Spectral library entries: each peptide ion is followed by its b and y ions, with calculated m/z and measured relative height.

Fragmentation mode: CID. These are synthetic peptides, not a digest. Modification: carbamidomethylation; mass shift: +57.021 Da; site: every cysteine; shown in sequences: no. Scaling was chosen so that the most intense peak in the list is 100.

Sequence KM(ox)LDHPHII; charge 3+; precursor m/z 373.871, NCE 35
132.102 (12%)(y1) 195.114 (1%)(b3 2+) 240.152 (4%)(y4 2+)
245.186 (10%)(y2) 252.628 (1%)(b4 2+) 276.138 (1%)(b2)
308.682 (14%)(y5 2+) 321.157 (21%)(b5 2+) 366.195 (2%)(y6 2+)
369.684 (2%)(b6 2+) 382.245 (1%)(y3) 389.222 (1%)(b3)
422.737 (1%)(y7 2+) 438.213 (53%)(b7 2+) 479.298 (19%)(y4)
494.755 (100%)(b8 2+) 496.255 (16%)(y8 2+) 504.249 (58%)(b4)
616.357 (2%)(y5) 641.308 (2%)(b5) 731.383 (1%)(y6)
738.360 (1%)(b6) 875.419 (1%)(b7)

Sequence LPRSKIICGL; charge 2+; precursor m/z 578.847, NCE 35
189.123 (1%)(y2) 211.144 (1%)(b2) 348.232 (2%)(b6 2+)
349.154 (54%)(y3) 352.212 (1%)(y6 2+) 367.245 (6%)(b3)
404.774 (7%)(b7 2+) 454.277 (5%)(b4) 462.238 (28%)(y4)
473.779 (6%)(y8 2+) 484.789 (69%)(b8 2+) 513.300 (49%)(b9 2+)
522.305 (96%)(y9 2+) 582.372 (3%)(b5) 695.456 (44%)(b6)
703.417 (2%)(y6) 790.449 (7%)(y7) 808.540 (100%)(b7)
946.550 (2%)(y8) 968.571 (1%)(b8) 1025.592 (2%)(b9)
1043.603 (2%)(y9)

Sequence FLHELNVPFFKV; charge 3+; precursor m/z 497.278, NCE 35
197.128 (1%)(y3 2+) 199.613 (1%)(b3 2+) 246.181 (1%)(y2)
261.160 (1%)(b2) 264.134 (1%)(b4 2+) 270.663 (1%)(y4 2+)
319.189 (100%)(y5 2+) 368.723 (2%)(y6 2+) 377.698 (3%)(b6 2+)
393.250 (3%)(y3) 398.219 (3%)(b3) 427.232 (45%)(b7 2+)
475.758 (5%)(b8 2+) 482.287 (1%)(y8 2+) 527.261 (1%)(b4)
540.318 (10%)(y4) 546.808 (1%)(y9 2+) 549.293 (1%)(b9 2+)
615.338 (1%)(y10 2+) 622.827 (2%)(b10 2+) 637.371 (82%)(y5)
640.345 (1%)(b5) 671.880 (1%)(y11 2+) 686.874 (2%)(b11 2+)
736.439 (1%)(y6) 754.388 (11%)(b6) 850.482 (1%)(y7)
853.457 (32%)(b7) 950.509 (1%)(b8) 1097.578 (1%)(b9)
1229.668 (1%)(y10) 1244.646 (1%)(b10)

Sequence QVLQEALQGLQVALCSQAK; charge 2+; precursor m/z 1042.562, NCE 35
341.218 (2%)(b3) 346.208 (2%)(y3) 433.241 (11%)(y4)
469.277 (3%)(b4) 502.763 (1%)(y9 2+) 559.305 (1%)(y10 2+)
593.271 (28%)(y5) 598.320 (4%)(b5) 669.357 (8%)(b6)
706.355 (34%)(y6) 708.387 (2%)(y13 2+) 777.392 (67%)(y7)
782.441 (15%)(b7) 808.427 (2%)(y15 2+) 872.457 (7%)(y16 2+)
876.461 (38%)(y8) 910.499 (27%)(b8) 928.999 (15%)(y17 2+)
967.521 (8%)(b9) 978.533 (2%)(y18 2+) 1004.519 (52%)(y9)
1080.605 (18%)(b10) 1117.603 (14%)(y10) 1174.625 (100%)(y11)
1208.663 (15%)(b11) 1302.683 (40%)(y12) 1307.732 (24%)(b12)
1378.769 (15%)(b13) 1415.767 (21%)(y13) 1486.805 (14%)(y14)
1491.853 (12%)(b14) 1615.847 (7%)(y15) 1651.884 (6%)(b15)
1738.916 (1%)(b16) 1743.906 (3%)(y16) 1856.990 (1%)(y17)
1866.974 (1%)(b17) 1938.011 (1%)(b18)

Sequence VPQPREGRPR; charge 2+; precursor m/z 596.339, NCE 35
175.119 (2%)(y1) 272.172 (11%)(y2) 325.187 (1%)(b3)
354.195 (1%)(b6 2+) 382.706 (2%)(b7 2+) 385.723 (2%)(y6 2+)
422.240 (1%)(b4) 428.273 (1%)(y3) 434.249 (11%)(y7 2+)
460.757 (13%)(b8 2+) 485.294 (17%)(y4) 498.278 (9%)(y8 2+)
546.805 (7%)(y9 2+) 578.341 (100%)(b5) 614.337 (17%)(y5)
707.383 (21%)(b6) 770.438 (1%)(y6) 920.506 (4%)(b8)
1092.602 (1%)(y9)

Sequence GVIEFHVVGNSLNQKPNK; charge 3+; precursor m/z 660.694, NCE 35
261.156 (1%)(y2) 270.181 (4%)(b3) 307.685 (1%)(y5 2+)
342.179 (1%)(b6 2+) 358.208 (14%)(y3) 364.706 (4%)(y6 2+)
391.713 (1%)(b7 2+) 399.224 (5%)(b4) 421.248 (2%)(y7 2+)
441.248 (1%)(b8 2+) 464.764 (6%)(y8 2+) 469.758 (2%)(b9 2+)
486.303 (6%)(y4) 521.786 (3%)(y9 2+) 526.780 (2%)(b10 2+)
546.292 (4%)(b5) 550.296 (17%)(y10 2+) 570.296 (4%)(b11 2+)
614.362 (6%)(y5) 649.365 (33%)(y12 2+) 683.351 (7%)(b6)
717.894 (57%)(y13 2+) 728.405 (34%)(y6) 747.889 (4%)(b14 2+)
782.420 (18%)(b7) 791.428 (76%)(y14 2+) 811.936 (2%)(b15 2+)
841.489 (6%)(y7) 855.950 (87%)(y15 2+) 860.462 (2%)(b16 2+)
881.488 (11%)(b8) 912.492 (100%)(y16 2+) 917.484 (9%)(b17 2+)
928.521 (3%)(y8) 938.509 (3%)(b9) 962.026 (1%)(y17 2+)
1042.564 (1%)(y9) 1052.552 (5%)(b10) 1099.585 (5%)(y10)
1139.584 (7%)(b11) 1198.654 (4%)(y11) 1252.668 (2%)(b12)
1297.722 (1%)(y12) 1366.711 (1%)(b13) 1494.770 (1%)(b14)
1622.865 (1%)(b15)

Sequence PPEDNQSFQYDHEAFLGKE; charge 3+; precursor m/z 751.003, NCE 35
276.155 (6%)(y2) 297.168 (1%)(y5 2+) 324.155 (5%)(b3)
333.177 (13%)(y3) 397.208 (1%)(y7 2+) 439.182 (16%)(b4)
446.261 (10%)(y4) 465.738 (16%)(y8 2+) 523.251 (3%)(y9 2+)
553.225 (5%)(b5) 593.329 (12%)(y5) 604.783 (6%)(y10 2+)
664.366 (21%)(y6) 668.812 (6%)(y11 2+) 681.284 (11%)(b6)
729.800 (14%)(b12 2+) 742.346 (4%)(y12 2+) 768.316 (12%)(b7)
785.862 (10%)(y13 2+) 793.409 (12%)(y7) 794.321 (33%)(b13 2+)
829.840 (44%)(b14 2+) 849.892 (3%)(y14 2+) 903.374 (100%)(b15 2+)
906.913 (21%)(y15 2+) 915.384 (8%)(b8) 930.468 (13%)(y8)
959.916 (93%)(b16 2+) 964.427 (10%)(y16 2+) 988.427 (69%)(b17 2+)
1028.948 (11%)(y17 2+) 1043.443 (16%)(b9) 1045.495 (12%)(y9)
1052.474 (42%)(b18 2+) 1077.474 (33%)(y18 2+) 1206.506 (4%)(b10)
1208.558 (13%)(y10) 1321.533 (18%)(b11) 1336.617 (2%)(y11)
1458.592 (1%)(b12) 1483.685 (1%)(y12) 1570.717 (1%)(y13)
1587.635 (1%)(b13) 1658.672 (1%)(b14) 1698.776 (1%)(y14)
1805.740 (1%)(b15) 1812.819 (1%)(y15)

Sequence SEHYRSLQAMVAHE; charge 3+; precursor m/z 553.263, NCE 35
217.082 (4%)(b2) 228.116 (1%)(y4 2+) 259.106 (2%)(b4 2+)
285.119 (12%)(y2) 293.636 (3%)(y5 2+) 329.155 (3%)(y6 2+)
337.156 (4%)(b5 2+) 354.141 (9%)(b3) 356.156 (8%)(y3)
380.672 (6%)(b6 2+) 393.184 (12%)(y7 2+) 437.214 (18%)(b7 2+)
449.726 (7%)(y8 2+) 455.225 (13%)(y4) 493.242 (6%)(y9 2+)
501.244 (47%)(b8 2+) 536.762 (24%)(b9 2+) 571.293 (13%)(y10 2+)
586.265 (13%)(y5) 602.282 (29%)(b10 2+) 651.817 (42%)(b11 2+)
652.824 (100%)(y11 2+) 657.302 (31%)(y6) 673.305 (4%)(b5)
687.335 (52%)(b12 2+) 721.354 (58%)(y12 2+) 755.865 (42%)(b13 2+)
760.337 (10%)(b6) 785.361 (14%)(y7) 873.421 (7%)(b7)
898.445 (2%)(y8) 985.477 (1%)(y9) 1001.480 (2%)(b8)
1072.517 (2%)(b9) 1141.578 (1%)(y10) 1203.557 (1%)(b10)
1373.663 (1%)(b12)

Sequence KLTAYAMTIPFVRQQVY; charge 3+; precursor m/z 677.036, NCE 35
182.081 (1%)(y1) 242.186 (1%)(b2) 281.150 (3%)(y2)
289.171 (1%)(b5 2+) 343.234 (1%)(b3) 347.188 (1%)(y5 2+)
390.210 (1%)(b7 2+) 396.722 (1%)(y6 2+) 409.208 (1%)(y3)
414.271 (3%)(b4) 440.733 (3%)(b8 2+) 470.256 (1%)(y7 2+)
497.276 (11%)(b9 2+) 518.782 (36%)(y8 2+) 537.267 (2%)(y4)
545.802 (1%)(b10 2+) 575.324 (2%)(y9 2+) 577.334 (7%)(b5)
619.336 (2%)(b11 2+) 648.372 (2%)(b6) 668.870 (2%)(b12 2+)
691.368 (1%)(y11 2+) 693.368 (5%)(y5) 726.887 (1%)(y12 2+)
746.921 (4%)(b13 2+) 779.412 (2%)(b7) 792.436 (3%)(y6)
808.419 (1%)(y13 2+) 810.950 (7%)(b14 2+) 843.937 (1%)(y14 2+)
874.979 (44%)(b15 2+) 880.460 (8%)(b8) 894.461 (1%)(y15 2+)
924.514 (100%)(b16 2+) 939.505 (2%)(y7) 951.003 (1%)(y16 2+)
993.544 (25%)(b9) 1036.557 (25%)(y8) 1090.597 (1%)(b10)
1149.641 (1%)(y9) 1237.665 (1%)(b11) 1250.689 (1%)(y10)
1336.733 (1%)(b12) 1492.834 (1%)(b13) 1620.893 (1%)(b14)

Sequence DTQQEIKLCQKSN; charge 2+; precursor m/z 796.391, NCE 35
345.140 (5%)(b3) 348.188 (19%)(y3) 375.184 (1%)(y6 2+)
422.214 (1%)(b7 2+) 439.232 (3%)(y7 2+) 473.199 (12%)(b4)
476.246 (11%)(y4) 478.756 (1%)(b8 2+) 495.774 (2%)(y8 2+)
560.295 (2%)(y9 2+) 602.242 (65%)(b5) 624.324 (14%)(y10 2+)
636.277 (45%)(y5) 686.848 (8%)(b11 2+) 688.354 (17%)(y11 2+)
715.326 (49%)(b6) 730.364 (98%)(b12 2+) 738.877 (100%)(y12 2+)
749.361 (51%)(y6) 843.421 (9%)(b7) 877.456 (90%)(y7)
956.505 (61%)(b8) 990.540 (59%)(y8) 1116.535 (38%)(b9)
1119.583 (34%)(y9) 1244.594 (34%)(b10) 1247.641 (15%)(y10)
1372.689 (6%)(b11) 1375.700 (1%)(y11)

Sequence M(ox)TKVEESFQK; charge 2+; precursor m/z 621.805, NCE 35
249.090 (22%)(b2) 275.171 (17%)(y2) 303.152 (4%)(b5 2+)
319.661 (1%)(y5 2+) 377.185 (16%)(b3) 384.182 (2%)(y6 2+)
422.240 (18%)(y3) 433.716 (9%)(y7 2+) 476.254 (42%)(b4)
509.272 (98%)(y4) 548.753 (16%)(b9 2+) 605.296 (85%)(b5)
638.314 (45%)(y5) 734.339 (41%)(b6) 767.357 (86%)(y6)
821.371 (12%)(b7) 866.425 (100%)(y7) 968.439 (11%)(b8)
994.520 (21%)(y8) 1095.568 (2%)(y9) 1096.498 (19%)(b9)